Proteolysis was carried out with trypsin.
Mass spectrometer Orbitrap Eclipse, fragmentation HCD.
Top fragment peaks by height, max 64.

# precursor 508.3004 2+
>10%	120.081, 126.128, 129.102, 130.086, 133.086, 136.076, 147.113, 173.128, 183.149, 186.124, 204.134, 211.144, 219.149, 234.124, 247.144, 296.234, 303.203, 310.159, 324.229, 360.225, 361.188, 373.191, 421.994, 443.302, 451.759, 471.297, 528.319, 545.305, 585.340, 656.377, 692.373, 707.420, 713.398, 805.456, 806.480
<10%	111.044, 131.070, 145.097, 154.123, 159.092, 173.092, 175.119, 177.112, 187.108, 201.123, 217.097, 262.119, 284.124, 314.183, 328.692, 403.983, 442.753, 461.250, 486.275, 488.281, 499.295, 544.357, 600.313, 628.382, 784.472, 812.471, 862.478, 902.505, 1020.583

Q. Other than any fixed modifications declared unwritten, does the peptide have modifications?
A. No reportable modification.

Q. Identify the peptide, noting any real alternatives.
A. LFVQAGPVGK
Certainty: 98%

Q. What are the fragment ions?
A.
120.081: immonium F
129.102: y1-H2O
130.086: y1-NH3
147.113: y1
186.124: y2-H2O
187.108: y2-NH3
204.134: y2
303.203: y3
328.692: y7++
360.225: b3
451.759: y9++
488.281: b4
499.295: p-H2O++
528.319: y6
656.377: y7
713.398: b7
784.472: a8
812.471: b8
902.505: y9